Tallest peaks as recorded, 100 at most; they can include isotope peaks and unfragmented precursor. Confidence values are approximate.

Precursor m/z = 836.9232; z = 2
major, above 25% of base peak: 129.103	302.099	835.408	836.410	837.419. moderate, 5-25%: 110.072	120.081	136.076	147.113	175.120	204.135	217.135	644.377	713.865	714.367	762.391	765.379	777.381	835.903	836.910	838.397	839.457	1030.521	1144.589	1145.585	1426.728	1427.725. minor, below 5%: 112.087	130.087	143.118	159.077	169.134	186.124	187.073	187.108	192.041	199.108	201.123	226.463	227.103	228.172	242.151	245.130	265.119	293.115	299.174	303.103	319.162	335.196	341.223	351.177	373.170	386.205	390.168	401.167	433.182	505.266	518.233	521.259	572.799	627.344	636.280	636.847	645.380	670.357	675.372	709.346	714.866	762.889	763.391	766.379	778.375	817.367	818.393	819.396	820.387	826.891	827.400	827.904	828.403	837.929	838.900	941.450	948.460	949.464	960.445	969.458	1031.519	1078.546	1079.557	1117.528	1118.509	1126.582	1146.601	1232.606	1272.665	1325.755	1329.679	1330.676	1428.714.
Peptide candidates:
1. DADVKPVGTDGISVDGK - very strong
Elemental formula: C70H117N19O28; Theoretical neutral mass: 1671.8315 Da; Error: +0.2 ppm; Cleavages seen: 10 of 16; Measured neutral mass: 1671.832 Da; Residues whose order the peaks leave open: D1-A2, P6-V7, G8-D10, G11-I12, S13-V14
Assignments: y1-H2O+ at 129.10; y1-NH3+ at 130.09; y1+ at 147.11; a2+ at 159.08; y2-H2O+ at 186.12; b2+ at 187.07; y2-NH3+ at 187.11; y2+ at 204.14; b3+ at 302.10; b3+ isotope at 303.10; y3+ at 319.16; b4+ at 401.17; y5+ at 505.27; y12++ at 572.80; y13++ at 636.85; y7+ at 675.37; b8-NH3+ at 765.38; b8-NH3+ isotope at 766.38; y10+ at 948.46; y10+ isotope at 949.46; y11-NH3+ at 1030.52; y11-NH3+ isotope at 1031.52; y12-H2O+ at 1126.58; y12+ at 1144.59; y12+ isotope at 1145.59; y13+ at 1272.67

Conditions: Protein cleavage by trypsin. Fragmented by HCD.